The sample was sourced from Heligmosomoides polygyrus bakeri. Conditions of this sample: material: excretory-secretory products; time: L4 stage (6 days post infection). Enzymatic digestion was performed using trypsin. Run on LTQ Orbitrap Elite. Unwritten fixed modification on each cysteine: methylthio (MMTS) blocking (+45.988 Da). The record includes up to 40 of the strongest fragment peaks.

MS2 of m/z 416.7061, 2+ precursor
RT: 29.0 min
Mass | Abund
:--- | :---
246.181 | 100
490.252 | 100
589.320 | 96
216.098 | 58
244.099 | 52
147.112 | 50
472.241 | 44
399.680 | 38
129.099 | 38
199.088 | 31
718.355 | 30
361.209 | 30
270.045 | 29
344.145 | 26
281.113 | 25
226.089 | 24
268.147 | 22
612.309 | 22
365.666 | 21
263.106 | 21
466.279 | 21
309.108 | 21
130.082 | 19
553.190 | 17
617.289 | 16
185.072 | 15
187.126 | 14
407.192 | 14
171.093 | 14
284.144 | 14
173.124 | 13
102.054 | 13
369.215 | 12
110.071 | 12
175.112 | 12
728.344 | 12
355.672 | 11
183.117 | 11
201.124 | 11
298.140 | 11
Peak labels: 102.054: imm. E; 147.112: y1; 216.098: a2; 246.181: y2; 344.145: int VED; 361.209: y3; 472.241: y4-H2O; 490.252: y4; 589.320: y5
Rank 1: NEVEDVK (0.99)
Calculated mass: 831.3974 Da | Precursor error: +0.3 ppm | Explained intensity: 45% | Backbone bonds with an ion: 5 of 6 | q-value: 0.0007 | Species: Heligmosomoides polygyrus | Termini: one end was not made by the enzyme | Stretches of unproven order: N1-E2